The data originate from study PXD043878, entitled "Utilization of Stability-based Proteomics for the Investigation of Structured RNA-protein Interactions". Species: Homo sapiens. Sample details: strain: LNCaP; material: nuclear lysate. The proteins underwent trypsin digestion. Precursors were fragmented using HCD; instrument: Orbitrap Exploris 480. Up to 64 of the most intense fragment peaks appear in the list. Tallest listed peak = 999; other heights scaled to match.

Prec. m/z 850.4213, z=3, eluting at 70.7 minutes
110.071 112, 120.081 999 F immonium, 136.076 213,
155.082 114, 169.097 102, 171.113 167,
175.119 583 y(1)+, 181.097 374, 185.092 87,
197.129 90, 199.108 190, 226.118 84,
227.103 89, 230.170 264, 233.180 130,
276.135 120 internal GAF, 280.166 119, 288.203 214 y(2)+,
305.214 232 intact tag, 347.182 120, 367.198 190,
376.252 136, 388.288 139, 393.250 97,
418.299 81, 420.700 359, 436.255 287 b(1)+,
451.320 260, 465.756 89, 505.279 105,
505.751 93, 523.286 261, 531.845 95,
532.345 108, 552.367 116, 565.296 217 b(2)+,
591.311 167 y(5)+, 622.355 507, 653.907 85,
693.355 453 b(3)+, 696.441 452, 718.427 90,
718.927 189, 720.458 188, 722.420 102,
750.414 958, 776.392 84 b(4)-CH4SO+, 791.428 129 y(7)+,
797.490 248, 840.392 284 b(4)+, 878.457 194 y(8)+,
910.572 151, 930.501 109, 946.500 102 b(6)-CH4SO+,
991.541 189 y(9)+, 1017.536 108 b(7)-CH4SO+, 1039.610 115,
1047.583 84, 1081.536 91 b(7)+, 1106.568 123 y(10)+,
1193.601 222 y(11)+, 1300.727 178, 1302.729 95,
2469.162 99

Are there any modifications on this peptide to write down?
Yes. Modification list: a TMTpro tag on the N-terminus and oxidation on M4.

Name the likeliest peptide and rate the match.
[+304.2071]-MEQM[+15.9949]LGAFQSDLSSISSEIR
Conf.: very high, 99%

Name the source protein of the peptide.
Vacuolar protein sorting-associated protein 52 homolog (VPS52, Q8N1B4), residues 126 to 145.